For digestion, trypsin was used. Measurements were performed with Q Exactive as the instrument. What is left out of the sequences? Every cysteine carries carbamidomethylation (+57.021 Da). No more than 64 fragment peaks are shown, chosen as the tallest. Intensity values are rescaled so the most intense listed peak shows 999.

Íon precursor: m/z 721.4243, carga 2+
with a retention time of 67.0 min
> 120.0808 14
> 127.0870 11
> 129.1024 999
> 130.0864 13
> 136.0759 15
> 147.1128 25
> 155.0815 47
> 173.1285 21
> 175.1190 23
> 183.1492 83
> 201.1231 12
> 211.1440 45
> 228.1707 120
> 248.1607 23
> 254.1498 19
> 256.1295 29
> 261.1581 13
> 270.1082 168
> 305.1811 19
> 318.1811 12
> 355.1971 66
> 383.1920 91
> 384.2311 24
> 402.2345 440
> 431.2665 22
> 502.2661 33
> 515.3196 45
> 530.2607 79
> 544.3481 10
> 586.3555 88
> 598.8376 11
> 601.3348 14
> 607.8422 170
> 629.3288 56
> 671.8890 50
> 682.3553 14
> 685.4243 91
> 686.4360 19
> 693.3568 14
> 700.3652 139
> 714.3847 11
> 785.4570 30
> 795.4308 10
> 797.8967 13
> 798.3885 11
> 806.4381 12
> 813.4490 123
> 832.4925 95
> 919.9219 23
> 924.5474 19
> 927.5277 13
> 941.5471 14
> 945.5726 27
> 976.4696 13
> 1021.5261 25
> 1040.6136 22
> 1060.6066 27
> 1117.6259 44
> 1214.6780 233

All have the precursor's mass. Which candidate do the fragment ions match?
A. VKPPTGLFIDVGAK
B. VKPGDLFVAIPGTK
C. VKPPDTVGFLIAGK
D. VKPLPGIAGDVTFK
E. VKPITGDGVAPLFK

Candidate B. b and y ion matches: 6 for A, 17 for B, 6 for C, 6 for D and 6 for E.

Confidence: high, 99%
Matched peaks: y1-H2O = 129.1024, y4 = 402.2345, y12 = 1214.6780, y12++ = 607.8422, internal PGD = 270.1082, b2 = 228.1707, y8 = 832.4925, internal PGDL = 383.1920, y7 = 685.4243, y6 = 586.3555, internal PGDLF = 530.2607, internal PGDLFV = 629.3288, y13++ = 671.8890, internal PG = 155.0815, y5 = 515.3196, b2-NH3 = 211.1440, y11 = 1117.6259, internal PGT = 256.1295, y9 = 945.5726, y10 = 1060.6066, y1 = 147.1128, y2 = 248.1607, b10 = 1040.6136, internal LFVA = 431.2665, y3 = 305.1811, F immonium = 120.0808, y1-NH3 = 130.0864, internal LF = 261.1581, b9 = 927.5277, internal FVA = 318.1811, internal PG-CO = 127.0870, y12-H2O++ = 598.8376